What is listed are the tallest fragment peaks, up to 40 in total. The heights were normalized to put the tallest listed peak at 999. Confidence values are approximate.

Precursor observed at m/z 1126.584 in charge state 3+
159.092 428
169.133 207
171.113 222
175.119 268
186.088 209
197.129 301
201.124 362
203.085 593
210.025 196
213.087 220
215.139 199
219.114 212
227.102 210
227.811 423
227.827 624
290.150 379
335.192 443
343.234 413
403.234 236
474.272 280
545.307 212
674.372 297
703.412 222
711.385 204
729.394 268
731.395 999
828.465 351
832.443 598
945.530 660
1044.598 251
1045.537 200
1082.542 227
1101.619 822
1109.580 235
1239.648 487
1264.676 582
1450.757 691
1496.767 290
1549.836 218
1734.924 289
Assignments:
335.192 y3 +TSK
674.372 y6 +PEI
731.395 y7 +G
832.443 y8 +T
945.530 y9 +L
1044.598 y10 +V
1101.619 y11 +G
1264.676 y12 +Y
1450.757 y13 +W
1549.836 y14 +V
1734.924 y16 +GQ
219.114 b2 +AF
290.150 b3 +A
403.234 b4 +L
474.272 b5 +A
545.307 b6 +A
159.092 y3-18^2+
729.394 b8-18
828.465 b9-18
186.088 int(GQ)
197.129 int(LT-18)
201.124 int(TV)
215.139 int(LT)
227.102 int(PE)
Matches:
1. AFALAATTVGGPAWETVGQVWYGVLTGPEITSK, 0.99
Molecular formula: C157H237N37O46; Matched intensity: 65%; Backbone bonds with an ion: 16 of 32; Neutral mass: 3376.730 Da

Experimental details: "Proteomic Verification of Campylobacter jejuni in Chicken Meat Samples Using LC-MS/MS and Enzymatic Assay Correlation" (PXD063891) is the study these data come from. Bacterial colonies isolated from retail chicken meat, screened with a chromogenic hippuricase assay for Campylobacter jejuni, were analysed by shotgun proteomics to verify species identity. Isolates with both positive and negative enzymatic results were included. Recorded for this sample: material: bacterial colonies isolated from retail chicken meat; medium: selective agar, microaerobic, 37 °C; extract: whole-cell lysate, in-gel trypsin digest. Proteolysis: trypsin. MS used: Orbitrap Exploris 240.